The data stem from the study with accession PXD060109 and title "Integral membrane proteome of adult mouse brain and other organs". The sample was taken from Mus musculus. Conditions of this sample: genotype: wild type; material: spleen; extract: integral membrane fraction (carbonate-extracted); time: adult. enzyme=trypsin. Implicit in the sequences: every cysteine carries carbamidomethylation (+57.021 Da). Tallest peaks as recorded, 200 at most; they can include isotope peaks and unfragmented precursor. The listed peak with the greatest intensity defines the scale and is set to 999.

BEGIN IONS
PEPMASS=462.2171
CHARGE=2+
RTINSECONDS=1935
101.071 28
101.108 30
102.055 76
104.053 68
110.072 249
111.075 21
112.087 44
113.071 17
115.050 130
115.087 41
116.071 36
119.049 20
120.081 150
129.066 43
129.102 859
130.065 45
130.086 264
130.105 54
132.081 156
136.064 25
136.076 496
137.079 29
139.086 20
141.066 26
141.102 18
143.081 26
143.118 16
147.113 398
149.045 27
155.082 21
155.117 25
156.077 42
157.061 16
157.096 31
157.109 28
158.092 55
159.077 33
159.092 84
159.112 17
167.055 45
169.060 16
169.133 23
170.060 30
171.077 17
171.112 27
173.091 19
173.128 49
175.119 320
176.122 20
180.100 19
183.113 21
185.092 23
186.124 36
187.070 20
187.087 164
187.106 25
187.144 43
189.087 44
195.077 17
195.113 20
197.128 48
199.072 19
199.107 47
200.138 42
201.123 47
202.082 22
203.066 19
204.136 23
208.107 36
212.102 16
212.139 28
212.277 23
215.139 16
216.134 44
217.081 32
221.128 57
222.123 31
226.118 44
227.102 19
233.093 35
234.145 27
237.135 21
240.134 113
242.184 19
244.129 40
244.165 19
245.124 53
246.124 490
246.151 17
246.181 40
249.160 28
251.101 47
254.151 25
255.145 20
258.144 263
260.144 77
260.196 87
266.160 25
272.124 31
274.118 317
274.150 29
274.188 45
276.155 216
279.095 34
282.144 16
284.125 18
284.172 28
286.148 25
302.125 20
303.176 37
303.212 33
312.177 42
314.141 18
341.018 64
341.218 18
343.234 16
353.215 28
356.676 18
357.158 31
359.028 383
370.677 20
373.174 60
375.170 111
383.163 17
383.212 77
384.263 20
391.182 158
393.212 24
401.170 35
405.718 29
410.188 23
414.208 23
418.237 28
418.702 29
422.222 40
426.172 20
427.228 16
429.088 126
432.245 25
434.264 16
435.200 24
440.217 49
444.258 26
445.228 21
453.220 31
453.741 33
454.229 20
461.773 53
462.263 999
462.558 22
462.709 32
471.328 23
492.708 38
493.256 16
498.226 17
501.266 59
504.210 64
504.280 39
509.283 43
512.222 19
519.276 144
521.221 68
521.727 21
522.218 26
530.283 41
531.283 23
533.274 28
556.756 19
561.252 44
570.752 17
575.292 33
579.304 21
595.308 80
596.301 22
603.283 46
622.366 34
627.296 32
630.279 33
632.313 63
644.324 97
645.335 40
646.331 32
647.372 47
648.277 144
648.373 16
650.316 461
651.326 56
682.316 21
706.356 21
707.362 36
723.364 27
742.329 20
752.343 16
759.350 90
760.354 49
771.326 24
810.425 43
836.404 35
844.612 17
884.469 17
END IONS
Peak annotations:
y1-H2O: 129.102
a2: 246.124
y5: 650.316
y1: 147.113
b2: 274.118
y1-NH3: 130.086
y2-H2O: 258.144
y2: 276.155
y3: 391.182
b5: 648.277
y4: 519.276
internal MKD: 375.170
Imm-W: 159.092
y4++: 260.144
Imm-E: 102.055
Imm-M: 104.053
internal MKDE: 504.210
y5-H2O: 632.313
y3-H2O: 373.174
y4-H2O: 501.266
y1-H2O M+1: 130.105
internal WMKD: 561.252
y6: 836.404
Imm-K: 101.108
y6++: 418.702
y6-NH3++: 410.188
First choice: SWMKDEK 0.99
Modifications: none
Molecular formula: C40H62N10O13S
Theoretical neutral mass: 922.4219 Da
Error: -2.4 ppm
Matched intensity: 36%
From protein: Aldehyde dehydrogenase family 3 member B1 (Aldh3b1, Q80VQ0)
Residues: 80-86
Organism: Mus musculus
Observed mass: 922.420 Da
Residues the ladder does not order: none